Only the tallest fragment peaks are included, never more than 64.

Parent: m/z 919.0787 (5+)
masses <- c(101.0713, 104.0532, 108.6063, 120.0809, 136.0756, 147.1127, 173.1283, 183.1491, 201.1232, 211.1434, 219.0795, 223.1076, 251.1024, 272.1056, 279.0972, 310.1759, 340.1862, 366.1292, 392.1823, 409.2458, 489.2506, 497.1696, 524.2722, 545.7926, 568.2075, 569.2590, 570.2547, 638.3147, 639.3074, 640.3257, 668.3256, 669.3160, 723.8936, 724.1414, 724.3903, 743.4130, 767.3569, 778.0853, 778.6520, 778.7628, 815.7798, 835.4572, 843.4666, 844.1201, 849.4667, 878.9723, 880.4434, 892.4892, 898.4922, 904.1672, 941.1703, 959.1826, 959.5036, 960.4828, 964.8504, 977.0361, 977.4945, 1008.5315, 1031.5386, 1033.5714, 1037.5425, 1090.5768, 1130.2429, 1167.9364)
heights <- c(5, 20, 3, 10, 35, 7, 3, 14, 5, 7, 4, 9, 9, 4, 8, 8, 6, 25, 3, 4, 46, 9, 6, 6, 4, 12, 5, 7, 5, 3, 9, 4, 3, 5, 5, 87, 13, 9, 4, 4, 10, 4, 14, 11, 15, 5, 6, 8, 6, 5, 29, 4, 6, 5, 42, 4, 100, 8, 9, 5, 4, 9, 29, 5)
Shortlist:
1. ARSQLLILDRGFDPSSPVLHELTFQAMSYDLLPIENDVYK (confident, 99%)
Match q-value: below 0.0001
Protein's organism: Mus musculus
Observed mass: 4590.357 Da
Matched peaks:
977.4945 y8
743.4130 b13(2+)
489.2506 y8(2+)
964.8504 b26(3+)
136.0756 imm. Y
1130.2429 b30(3+)
941.1703 b25(3+)
366.1292 internal SYD
104.0532 imm. M
849.4667 b23(3+)
183.1491 internal LP-28
767.3569 y6
569.2590 internal PIEND
815.7798 b22(3+)
120.0809 imm. F
251.1024 internal SY
223.1076 internal SY-28
778.0853 b21(3+)
1090.5768 y9
497.1696 internal MSYD
668.3256 internal PIENDV
279.0972 internal YD
1008.5315 b27(3+)
310.1759 y2
211.1434 internal LP
147.1127 y1
638.3147 y5
880.4434 y7
898.4922 b24(3+)
524.2722 y4
545.7926 y9(2+)
340.1862 internal PIE
1033.5714 b19(2+)
101.0713 imm. Q
1167.9364 b31(3+)
878.9723 b16(2+)
219.0795 internal MS
1037.5425 b28(3+)
409.2458 y3
977.0361 b18(2+)
835.4572 b15(2+)
392.1823 internal YDL

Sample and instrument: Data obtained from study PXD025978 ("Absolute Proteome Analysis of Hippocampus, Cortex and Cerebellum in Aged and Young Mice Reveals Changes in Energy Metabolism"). Biological source: Mus musculus. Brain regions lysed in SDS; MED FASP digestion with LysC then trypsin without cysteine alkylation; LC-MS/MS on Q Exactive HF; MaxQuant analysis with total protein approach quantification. The sample: strain: C57BL/10J; extract: SDS lysate, MED FASP LysC and trypsin digest. The enzyme used for digestion was trypsin. Setup: Q Exactive HF, HCD.